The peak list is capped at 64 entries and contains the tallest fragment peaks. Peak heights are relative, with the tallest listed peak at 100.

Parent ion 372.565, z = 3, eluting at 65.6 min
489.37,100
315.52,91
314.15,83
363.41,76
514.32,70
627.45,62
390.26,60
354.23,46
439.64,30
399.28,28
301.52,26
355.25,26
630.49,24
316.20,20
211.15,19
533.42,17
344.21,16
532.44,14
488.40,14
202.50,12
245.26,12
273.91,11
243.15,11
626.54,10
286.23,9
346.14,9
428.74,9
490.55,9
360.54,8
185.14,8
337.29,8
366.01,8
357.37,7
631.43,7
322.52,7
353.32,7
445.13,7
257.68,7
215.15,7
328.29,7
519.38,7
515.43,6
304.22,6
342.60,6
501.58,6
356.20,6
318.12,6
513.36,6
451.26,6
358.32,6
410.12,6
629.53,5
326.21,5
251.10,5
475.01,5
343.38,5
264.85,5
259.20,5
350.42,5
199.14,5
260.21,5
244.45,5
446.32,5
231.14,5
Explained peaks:
m/z 399.28: y3
m/z 514.32: y4
m/z 627.45: y5
m/z 314.15: y5²⁺
m/z 390.26: b4
m/z 489.37: b5
m/z 245.26: b5²⁺
m/z 515.43: y4 iso1
ID: K[Label:13C(6)15N(2)]GPVVIDFPK[Label:13C(6)15N(2)] [highly likely, 90%]
Modified residues: a heavy SILAC label on K1 and a heavy SILAC label on K10 | Theoretical neutral mass: 1114.6721 Da | Cleavages seen: 4 of 9 | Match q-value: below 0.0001 | Source protein: Acetolactate synthase (ilvB, A0A0H3K9N7) | Location: 184-193 | Taxon: Staphylococcus aureus

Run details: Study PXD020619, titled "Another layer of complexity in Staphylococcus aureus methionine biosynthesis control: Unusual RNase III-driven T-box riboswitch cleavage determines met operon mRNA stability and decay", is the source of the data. In terms of species, the sample is from Staphylococcus aureus subsp. aureus str. Newman. The sample was digested using trypsin. Tandem mass spectra were obtained by CID. Expect fragment mass errors of up to 0.5 m/z.